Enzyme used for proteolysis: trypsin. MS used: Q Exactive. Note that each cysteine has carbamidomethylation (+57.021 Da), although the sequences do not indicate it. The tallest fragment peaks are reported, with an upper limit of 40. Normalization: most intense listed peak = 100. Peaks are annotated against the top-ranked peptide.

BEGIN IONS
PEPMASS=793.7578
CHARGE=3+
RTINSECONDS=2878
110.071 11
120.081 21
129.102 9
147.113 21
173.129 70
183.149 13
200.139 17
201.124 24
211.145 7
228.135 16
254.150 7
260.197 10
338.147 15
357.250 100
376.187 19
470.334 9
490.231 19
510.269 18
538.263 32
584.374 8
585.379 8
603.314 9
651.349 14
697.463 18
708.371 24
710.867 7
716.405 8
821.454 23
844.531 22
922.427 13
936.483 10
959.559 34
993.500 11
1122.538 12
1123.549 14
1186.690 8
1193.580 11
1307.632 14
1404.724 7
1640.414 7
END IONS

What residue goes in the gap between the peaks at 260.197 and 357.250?
The residue matching the gap of 97.053 is proline (P), residue mass 97.053.

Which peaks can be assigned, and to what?
147.11 is y1 +K | 260.20 is y2 +L | 357.25 is y3 +P | 470.33 is y4 +I | 584.37 is y5 +N | 697.46 is y6 +L | 844.53 is y7 +F | 959.56 is y8 +D | 1186.69 is y10 +NL | 201.12 is b2 +SI | 538.26 is b5 +EAH | 651.35 is b6 +I | 708.37 is b7 +G | 821.45 is b8 +I | 936.48 is b9 +N[Deamidated] | 993.50 is b10 +G | 1122.54 is b11 +E | 1193.58 is b12 +A | 1307.63 is b13 +N | 710.87 is b14(2+) +L | 129.10 is y1-18 | 173.13 is a2 | 510.27 is a5 | 183.15 is internal-IP-28 | 200.14 is internal-NL-28 | 211.15 is internal-IP | 228.14 is internal-NL | 338.15 is internal-EAH | 376.19 is internal-LDF | 490.23 is internal-NLDF | 110.07 is immonium H | 120.08 is immonium F | 1123.55 is b11 13C

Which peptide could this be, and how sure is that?
SIEAHIGIN[Deamidated]GEANLDFLNIPLK
ID confidence: 99%

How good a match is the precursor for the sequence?
Computed m/z 793.7567, giving +1.4 ppm error.

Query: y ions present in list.
y1, y2, y3, y4, y5, y6, y7, y8 and y10.

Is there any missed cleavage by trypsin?
Missed sites: 0.

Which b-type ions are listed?
b2, b5, b6, b7, b8, b9, b10, b11, b12, b13 and b14.